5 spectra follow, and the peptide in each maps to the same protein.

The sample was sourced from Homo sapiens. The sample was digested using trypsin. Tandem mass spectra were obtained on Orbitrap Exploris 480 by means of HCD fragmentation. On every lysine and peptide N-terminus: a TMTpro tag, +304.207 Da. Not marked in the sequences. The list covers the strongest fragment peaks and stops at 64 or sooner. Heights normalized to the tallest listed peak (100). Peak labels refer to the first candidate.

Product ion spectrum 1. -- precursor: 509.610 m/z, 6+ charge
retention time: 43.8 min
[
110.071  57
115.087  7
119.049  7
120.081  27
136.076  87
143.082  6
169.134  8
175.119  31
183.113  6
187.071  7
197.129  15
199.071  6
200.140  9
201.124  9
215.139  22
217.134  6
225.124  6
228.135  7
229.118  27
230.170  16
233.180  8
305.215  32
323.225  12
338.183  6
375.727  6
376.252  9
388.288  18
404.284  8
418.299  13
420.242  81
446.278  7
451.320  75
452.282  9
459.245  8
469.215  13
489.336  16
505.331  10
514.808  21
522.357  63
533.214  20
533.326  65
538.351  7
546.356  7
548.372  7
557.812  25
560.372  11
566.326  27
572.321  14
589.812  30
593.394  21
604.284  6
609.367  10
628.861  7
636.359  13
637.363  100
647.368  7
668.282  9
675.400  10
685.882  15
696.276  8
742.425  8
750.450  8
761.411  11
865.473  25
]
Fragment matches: {"175.119": "y1 +R", "459.245": "y3 +FH", "446.278": "y4²⁺ +K", "514.808": "y5²⁺ +H", "572.321": "y6²⁺ +D", "628.861": "y7²⁺ +I", "685.882": "y8²⁺ +N", "742.425": "y9²⁺ +I", "420.242": "b1 +D", "533.326": "b2 +L", "589.812": "b7²⁺", "865.473": "b16³⁺", "505.331": "a2", "533.214": "internal-NRM[+15.9949]D", "110.071": "immonium H", "120.081": "immonium F", "136.076": "immonium Y", "305.215": "cleaved tag"}
Interpretation: DLINRM[+15.9949]DYVEINIDHKFHR 0.99

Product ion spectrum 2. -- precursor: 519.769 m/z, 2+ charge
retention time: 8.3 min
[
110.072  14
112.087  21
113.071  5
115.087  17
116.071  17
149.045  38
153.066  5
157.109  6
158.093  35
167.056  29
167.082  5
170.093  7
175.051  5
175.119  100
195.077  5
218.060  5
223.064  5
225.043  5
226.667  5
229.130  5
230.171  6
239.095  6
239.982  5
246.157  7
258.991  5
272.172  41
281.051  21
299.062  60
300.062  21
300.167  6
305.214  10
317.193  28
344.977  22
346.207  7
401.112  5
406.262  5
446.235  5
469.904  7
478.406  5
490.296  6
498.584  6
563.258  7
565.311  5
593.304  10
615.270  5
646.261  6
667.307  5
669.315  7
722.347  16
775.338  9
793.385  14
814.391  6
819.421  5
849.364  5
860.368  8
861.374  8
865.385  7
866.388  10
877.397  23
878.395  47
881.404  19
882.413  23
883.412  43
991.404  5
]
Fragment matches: {"175.119": "y1 +R", "246.157": "y2 +A", "317.193": "y3 +A", "446.235": "y4 +E", "490.296": "b2 +AN", "593.304": "b3 +C", "722.347": "b4 +E", "793.385": "b5 +A", "157.109": "y1-H2O", "158.093": "y1-NH3", "229.130": "y2-NH3", "300.167": "y3-NH3", "646.261": "y6-NH3", "565.311": "a3", "112.087": "immonium R-NH3", "305.214": "cleaved tag"}
Interpretation: ANCEAAR 0.99

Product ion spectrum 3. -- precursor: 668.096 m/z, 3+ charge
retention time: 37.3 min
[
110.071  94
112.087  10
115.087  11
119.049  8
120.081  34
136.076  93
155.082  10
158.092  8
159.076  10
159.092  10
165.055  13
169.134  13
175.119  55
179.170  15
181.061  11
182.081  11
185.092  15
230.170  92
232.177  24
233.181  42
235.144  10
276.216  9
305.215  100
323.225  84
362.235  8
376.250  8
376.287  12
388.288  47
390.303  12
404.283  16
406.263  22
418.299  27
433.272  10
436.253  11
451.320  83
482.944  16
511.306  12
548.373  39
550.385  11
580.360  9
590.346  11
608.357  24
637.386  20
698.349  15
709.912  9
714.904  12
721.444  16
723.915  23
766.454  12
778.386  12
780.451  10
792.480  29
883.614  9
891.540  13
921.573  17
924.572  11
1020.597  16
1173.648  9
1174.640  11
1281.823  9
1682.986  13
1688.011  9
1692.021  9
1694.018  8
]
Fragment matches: {"451.320": "y1 +K", "883.614": "y2 +K", "1281.823": "y6", "406.263": "b1 +T", "608.357": "b3 +TT", "721.444": "b4 +I", "792.480": "b5 +A", "891.540": "b6 +V", "1020.597": "b7 +E", "590.346": "b3-H2O", "580.360": "a3", "305.215": "cleaved tag"}
Interpretation: TTTIAVEVKK 0.99

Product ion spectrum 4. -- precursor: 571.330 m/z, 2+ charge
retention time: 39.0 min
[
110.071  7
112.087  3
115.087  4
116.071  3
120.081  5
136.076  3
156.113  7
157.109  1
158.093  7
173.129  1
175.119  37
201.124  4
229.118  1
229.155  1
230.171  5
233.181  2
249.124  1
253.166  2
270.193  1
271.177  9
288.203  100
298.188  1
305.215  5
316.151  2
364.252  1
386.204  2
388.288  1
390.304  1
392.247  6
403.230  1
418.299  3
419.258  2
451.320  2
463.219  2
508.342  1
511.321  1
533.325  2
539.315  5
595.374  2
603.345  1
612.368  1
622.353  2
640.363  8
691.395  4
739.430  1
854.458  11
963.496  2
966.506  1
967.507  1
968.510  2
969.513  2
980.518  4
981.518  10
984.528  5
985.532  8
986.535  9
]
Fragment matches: {"175.119": "y1 +R", "288.203": "y2 +I", "403.230": "y3 +D", "603.345": "y5 +TV", "392.247": "b1 +S", "539.315": "b2 +F", "640.363": "b3 +T", "739.430": "b4 +V", "854.458": "b5 +D", "157.109": "y1-H2O", "158.093": "y1-NH3", "270.193": "y2-H2O", "271.177": "y2-NH3", "386.204": "y3-NH3", "622.353": "b3-H2O", "364.252": "a1", "511.321": "a2", "612.368": "a3", "173.129": "internal-TV-CO", "201.124": "internal-TV", "229.118": "internal-DI", "249.124": "internal-FT", "316.151": "internal-TVD", "463.219": "internal-FTVD", "112.087": "immonium R-NH3", "120.081": "immonium F", "305.215": "cleaved tag"}
Interpretation: SFTVDIR 0.99

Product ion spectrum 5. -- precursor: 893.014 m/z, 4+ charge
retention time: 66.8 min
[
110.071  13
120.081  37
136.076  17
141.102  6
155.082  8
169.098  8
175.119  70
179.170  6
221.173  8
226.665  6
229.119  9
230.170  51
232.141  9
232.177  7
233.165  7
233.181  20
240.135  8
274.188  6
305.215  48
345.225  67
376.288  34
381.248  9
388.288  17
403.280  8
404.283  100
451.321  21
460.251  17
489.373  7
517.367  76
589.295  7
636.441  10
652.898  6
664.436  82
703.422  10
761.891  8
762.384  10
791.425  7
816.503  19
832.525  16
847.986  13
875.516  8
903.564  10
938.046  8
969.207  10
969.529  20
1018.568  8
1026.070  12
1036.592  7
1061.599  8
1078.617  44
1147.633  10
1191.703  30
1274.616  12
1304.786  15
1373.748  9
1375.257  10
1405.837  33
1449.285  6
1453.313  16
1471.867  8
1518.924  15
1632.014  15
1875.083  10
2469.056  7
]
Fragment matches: {"175.119": "y1 +R", "274.188": "y2 +V", "345.225": "y3 +A", "460.251": "y4 +D", "589.295": "y5 +E", "1078.617": "y7 +GK", "1191.703": "y8 +I", "1304.786": "y9 +I", "652.898": "y9²⁺", "1405.837": "y10 +T", "703.422": "y10²⁺", "1518.924": "y11 +I", "1632.014": "y12 +L", "816.503": "y12²⁺", "1875.083": "y14 +QD", "938.046": "y14²⁺", "1453.313": "y21²⁺", "969.207": "y21³⁺", "404.283": "b1 +V", "517.367": "b2 +I", "664.436": "b3 +F", "832.525": "b5 +PA", "903.564": "b6 +A", "1147.633": "b8 +ED", "847.986": "b10²⁺ +KD", "969.529": "b12²⁺ +QD", "1026.070": "b13²⁺ +L", "1061.599": "y7-NH3", "376.288": "a1", "489.373": "a2", "636.441": "a3", "141.102": "internal-PA-CO", "169.098": "internal-PA", "229.119": "internal-DL", "240.135": "internal-PAA", "791.425": "internal-DKDQ", "120.081": "immonium F", "305.215": "cleaved tag"}
Interpretation: VIFPAAEDKDQDLITIIGKEDAVR 0.99

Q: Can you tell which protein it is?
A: Vigilin (HDLBP, Q00341).

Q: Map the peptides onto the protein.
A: TTTIAVEVKK (295-304), DLINRMDYVEINIDHKFHR (430-448), ANCEAAR (634-640), SFTVDIR (727-733), VIFPAAEDKDQDLITIIGKEDAVR (761-784).

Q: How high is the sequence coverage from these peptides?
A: 67 out of 1268 residues (5%).